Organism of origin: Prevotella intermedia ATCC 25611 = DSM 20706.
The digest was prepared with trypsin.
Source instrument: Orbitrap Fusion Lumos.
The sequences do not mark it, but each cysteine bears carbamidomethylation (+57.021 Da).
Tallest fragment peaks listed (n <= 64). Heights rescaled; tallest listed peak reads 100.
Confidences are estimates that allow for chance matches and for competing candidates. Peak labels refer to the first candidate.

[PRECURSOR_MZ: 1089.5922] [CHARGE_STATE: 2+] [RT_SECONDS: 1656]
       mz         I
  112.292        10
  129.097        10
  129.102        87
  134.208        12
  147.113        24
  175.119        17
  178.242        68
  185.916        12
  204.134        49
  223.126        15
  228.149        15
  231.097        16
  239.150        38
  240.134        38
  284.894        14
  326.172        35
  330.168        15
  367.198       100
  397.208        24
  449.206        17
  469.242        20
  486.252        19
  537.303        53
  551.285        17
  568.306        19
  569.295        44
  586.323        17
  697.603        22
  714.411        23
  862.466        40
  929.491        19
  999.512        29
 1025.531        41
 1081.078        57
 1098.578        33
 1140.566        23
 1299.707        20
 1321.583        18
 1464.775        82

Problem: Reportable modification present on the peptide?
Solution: No, none to report.

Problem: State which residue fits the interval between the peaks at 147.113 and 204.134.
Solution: Spacing 57.021 -> glycine (G), residue mass 57.021.

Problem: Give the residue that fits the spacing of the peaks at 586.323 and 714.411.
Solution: gap=128.088; residue=lysine (K); residue mass=128.095

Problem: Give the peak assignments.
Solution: y_3 (367.198), y_1-H2O (129.102), y_13 (1464.775), parent-NH3²⁺ (1081.078), y_5 (537.303), y_2 (204.134), b_5-NH3 (569.295), y_9 (1025.531), y_8 (862.466), b_2-NH3 (240.134), b_2-H2O (239.150), int(PID) (326.172), int(PIDA) (397.208), y_1 (147.113), y_10 (1140.566), b_6 (714.411), b_4-H2O (469.242), b_5-H2O (568.306), int(DAVY) (449.206), b_5 (586.323), int(TE) (231.097), int(TEV) (330.168)

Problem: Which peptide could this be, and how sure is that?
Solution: QKTEVKPVKDYPIDAVYGK
Confidence in the match: 99%

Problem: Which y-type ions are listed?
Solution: y1, y2, y3, y5, y8, y9, y10 and y13.